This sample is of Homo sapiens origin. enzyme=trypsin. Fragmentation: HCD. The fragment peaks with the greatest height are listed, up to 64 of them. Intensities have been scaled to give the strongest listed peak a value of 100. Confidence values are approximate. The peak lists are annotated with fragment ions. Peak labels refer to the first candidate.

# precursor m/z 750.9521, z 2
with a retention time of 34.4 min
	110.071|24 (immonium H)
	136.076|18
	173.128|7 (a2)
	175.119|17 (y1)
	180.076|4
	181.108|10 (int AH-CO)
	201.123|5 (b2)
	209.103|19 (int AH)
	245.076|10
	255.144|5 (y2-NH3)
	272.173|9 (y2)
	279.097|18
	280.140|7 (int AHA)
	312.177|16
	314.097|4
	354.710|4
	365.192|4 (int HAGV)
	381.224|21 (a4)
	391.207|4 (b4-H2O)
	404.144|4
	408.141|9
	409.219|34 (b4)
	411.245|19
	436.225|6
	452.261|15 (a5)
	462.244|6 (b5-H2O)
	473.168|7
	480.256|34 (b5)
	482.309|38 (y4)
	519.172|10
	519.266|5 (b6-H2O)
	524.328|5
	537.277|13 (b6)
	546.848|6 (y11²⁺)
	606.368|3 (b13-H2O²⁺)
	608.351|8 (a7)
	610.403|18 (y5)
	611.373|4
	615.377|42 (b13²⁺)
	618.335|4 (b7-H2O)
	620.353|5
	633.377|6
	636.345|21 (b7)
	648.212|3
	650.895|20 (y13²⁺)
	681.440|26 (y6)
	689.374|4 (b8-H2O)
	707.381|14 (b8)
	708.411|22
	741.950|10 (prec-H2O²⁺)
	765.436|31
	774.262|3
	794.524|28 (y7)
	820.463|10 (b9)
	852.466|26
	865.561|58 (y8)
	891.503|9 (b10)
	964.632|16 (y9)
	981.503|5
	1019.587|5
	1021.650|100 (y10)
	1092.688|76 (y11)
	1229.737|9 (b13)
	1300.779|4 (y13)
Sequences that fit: {"SLAHAGVALAKPLPR": "very strong, 99%"}
Elemental formula: C68H117N21O17
Calculated monoisotopic mass: 1499.8936 Da
Mass error: -2.7 ppm
Share of listed intensity explained: 76%
Cleavages seen: 11 of 14
Taxon: Homo sapiens
Neutral mass: 1499.890 Da
Order not fixed by the main ion series: S1-L2, A3-H4, P12-L13